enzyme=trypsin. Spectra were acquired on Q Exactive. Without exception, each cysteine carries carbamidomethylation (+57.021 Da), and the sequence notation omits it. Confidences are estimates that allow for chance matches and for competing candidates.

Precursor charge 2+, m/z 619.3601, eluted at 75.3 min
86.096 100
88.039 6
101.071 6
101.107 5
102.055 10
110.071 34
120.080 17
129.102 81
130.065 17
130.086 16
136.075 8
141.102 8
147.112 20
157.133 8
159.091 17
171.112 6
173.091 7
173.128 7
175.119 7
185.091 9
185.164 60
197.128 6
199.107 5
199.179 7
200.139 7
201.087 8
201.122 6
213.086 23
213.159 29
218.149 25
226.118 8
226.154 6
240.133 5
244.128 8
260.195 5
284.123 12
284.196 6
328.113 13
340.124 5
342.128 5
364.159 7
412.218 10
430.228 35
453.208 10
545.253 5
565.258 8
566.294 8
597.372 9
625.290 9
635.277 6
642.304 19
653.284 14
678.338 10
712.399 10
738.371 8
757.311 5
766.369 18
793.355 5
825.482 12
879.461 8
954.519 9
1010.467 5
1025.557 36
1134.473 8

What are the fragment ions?
86.096 → imm. L/I
88.039 → imm. D
101.107 → imm. K
102.055 → imm. E
110.071 → imm. H
129.102 → y1-H2O
130.086 → y1-NH3
147.112 → y1
185.164 → a2
213.159 → b2
260.195 → y2
284.196 → b3
340.124 → internal DSH
453.208 → internal LDSH
597.372 → y5
712.399 → y6
825.482 → y7
954.519 → y8
1025.557 → y9

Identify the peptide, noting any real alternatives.
LVAELDSHILK
Est. probability: 0.99
Other possibilities: none in contention

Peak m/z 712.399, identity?
What appears at m/z 712.399 is y6, namely the last 6 residues (DSHILK), charge 1+.

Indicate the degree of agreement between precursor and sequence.
The theoretical value, m/z 619.3612, yields a relative error of -1.7 ppm.

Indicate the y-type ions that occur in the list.
y1, y2, y5, y6, y7, y8 and y9.

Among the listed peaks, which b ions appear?
b2 and b3.